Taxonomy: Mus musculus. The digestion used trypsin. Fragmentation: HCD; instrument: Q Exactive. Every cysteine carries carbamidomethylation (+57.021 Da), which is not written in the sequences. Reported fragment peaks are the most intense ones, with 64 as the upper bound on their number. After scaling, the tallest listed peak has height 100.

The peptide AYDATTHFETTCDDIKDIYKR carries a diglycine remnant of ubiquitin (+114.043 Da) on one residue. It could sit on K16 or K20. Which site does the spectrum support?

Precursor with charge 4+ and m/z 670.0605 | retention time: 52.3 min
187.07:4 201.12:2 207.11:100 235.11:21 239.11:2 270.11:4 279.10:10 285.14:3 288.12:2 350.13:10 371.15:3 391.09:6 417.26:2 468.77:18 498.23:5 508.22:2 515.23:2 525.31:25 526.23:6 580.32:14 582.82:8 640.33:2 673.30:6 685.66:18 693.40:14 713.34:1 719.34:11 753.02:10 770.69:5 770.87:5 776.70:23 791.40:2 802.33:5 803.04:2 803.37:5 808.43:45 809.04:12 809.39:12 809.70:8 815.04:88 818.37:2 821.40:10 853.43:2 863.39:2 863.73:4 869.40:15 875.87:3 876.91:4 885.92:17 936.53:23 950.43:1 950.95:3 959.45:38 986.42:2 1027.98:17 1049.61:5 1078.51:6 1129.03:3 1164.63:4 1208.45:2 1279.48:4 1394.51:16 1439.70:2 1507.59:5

Judged by y3 at 580.32, y4 at 693.40 and y5 at 808.43, the fit is to K20 and not to K16. The modified residue is K20: AYDATTHFETTCDDIKDIYK[GG]R.

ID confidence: 99%
Peak assignments:
* 417.26 = y2
* 580.32 = y3
* 693.40 = y4
* 808.43 = y5
* 936.53 = y6
* 468.77 = y6++
* 1049.61 = y7
* 525.31 = y7++
* 1164.63 = y8
* 582.82 = y8++
* 640.33 = y9++
* 1439.70 = y10
* 770.87 = y11++
* 821.40 = y12++
* 885.92 = y13++
* 959.45 = y14++
* 1027.98 = y15++
* 685.66 = y15+++
* 1078.51 = y16++
* 719.34 = y16+++
* 1129.03 = y17++
* 753.02 = y17+++
* 776.70 = y18+++
* 815.04 = y19+++
* 869.40 = y20+++
* 235.11 = b2
* 350.13 = b3
* 791.40 = y5-NH3
* 876.91 = y13-H2O++
* 207.11 = a2
* 187.07 = internal-DA
* 239.11 = internal-TH
* 270.11 = internal-DAT-H2O
* 279.10 = internal-YD
* 285.14 = internal-HF
* 288.12 = internal-DAT
* 391.09 = internal-CDD
* 515.23 = internal-THFE